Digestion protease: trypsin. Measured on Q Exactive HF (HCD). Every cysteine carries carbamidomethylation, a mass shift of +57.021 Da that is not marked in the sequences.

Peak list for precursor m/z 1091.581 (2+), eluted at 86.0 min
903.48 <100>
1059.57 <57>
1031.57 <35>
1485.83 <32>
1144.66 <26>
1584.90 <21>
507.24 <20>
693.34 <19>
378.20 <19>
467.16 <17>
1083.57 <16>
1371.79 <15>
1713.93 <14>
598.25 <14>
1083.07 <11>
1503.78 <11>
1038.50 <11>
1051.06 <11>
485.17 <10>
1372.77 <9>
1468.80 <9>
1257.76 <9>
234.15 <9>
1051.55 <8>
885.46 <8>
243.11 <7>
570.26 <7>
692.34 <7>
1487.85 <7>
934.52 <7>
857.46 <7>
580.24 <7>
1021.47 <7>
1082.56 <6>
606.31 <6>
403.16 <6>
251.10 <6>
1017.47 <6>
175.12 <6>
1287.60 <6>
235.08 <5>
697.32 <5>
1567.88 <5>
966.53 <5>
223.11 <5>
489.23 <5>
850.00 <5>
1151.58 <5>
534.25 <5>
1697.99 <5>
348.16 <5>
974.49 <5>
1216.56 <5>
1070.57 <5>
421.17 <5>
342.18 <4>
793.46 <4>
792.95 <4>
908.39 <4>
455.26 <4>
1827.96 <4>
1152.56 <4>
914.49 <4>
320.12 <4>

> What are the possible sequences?
  SYSM(ox)IVNNLLKPISVEGSSK, very strong, 99%

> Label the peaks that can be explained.
903.48: y9
1059.57: p-CH4SO(2+)
1031.57: y10
1485.83: y14
1144.66: y11
1584.90: y15
507.24: y5
693.34: y7
378.20: y4
467.16: b4-H2O
1083.57: p-NH3(2+) 13C
1371.79: y13
598.25: b5
1083.07: p-NH3(2+)
1038.50: b9
485.17: b4
1468.80: y14-NH3
234.15: y2
885.46: y9-H2O
570.26: a5
934.52: y18-CH4SO(2+)
580.24: b5-H2O
1021.47: b9-NH3
1082.56: p-H2O(2+)
606.31: y6
251.10: b2
235.08: int(SM(ox))
697.32: b6
1567.88: y15-NH3
966.53: y18(2+)
223.11: a2
489.23: y5-H2O
1151.58: b10
1697.99: y16
348.16: int(SM(ox)I)
974.49: b9-CH4SO
421.17: b4-CH4SO
342.18: int(NNL)
792.95: y15(2+)
908.39: b8-NH3
455.26: int(NNLL)
914.49: y17-NH3(2+)
320.12: b3-H2O